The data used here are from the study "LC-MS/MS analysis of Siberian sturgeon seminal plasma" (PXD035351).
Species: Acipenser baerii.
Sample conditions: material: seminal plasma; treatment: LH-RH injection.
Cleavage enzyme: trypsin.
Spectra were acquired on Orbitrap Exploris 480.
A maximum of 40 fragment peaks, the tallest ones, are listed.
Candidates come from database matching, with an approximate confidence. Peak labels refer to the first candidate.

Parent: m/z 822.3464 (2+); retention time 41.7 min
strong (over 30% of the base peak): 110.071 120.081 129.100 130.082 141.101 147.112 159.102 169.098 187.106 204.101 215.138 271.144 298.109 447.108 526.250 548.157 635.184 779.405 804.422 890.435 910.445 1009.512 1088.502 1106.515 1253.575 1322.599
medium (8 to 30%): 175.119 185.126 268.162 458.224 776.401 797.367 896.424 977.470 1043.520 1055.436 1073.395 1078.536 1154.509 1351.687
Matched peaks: 147.112 [y1]; 298.109 [y2]; 447.108 [y3]; 548.157 [y4]; 635.184 [y5]; 1073.395 [y9]; 215.138 [b2]; 458.224 [b4]; 779.405 [b7]; 910.445 [b8]; 1009.512 [b9]; 1078.536 [b10-H2O]; 110.071 [imm H]
Best match: ITDQIAHMVSTC[+45.9877]C[+47.9847]K (probable, 90%)
PTMs: methylthio (MMTS) blocking on C12 and trioxidation on C13
Monoisotopic mass: 1642.6823 Da
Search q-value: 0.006
Residues whose order the peaks leave open: I1-T2, D3-Q4, A6-H7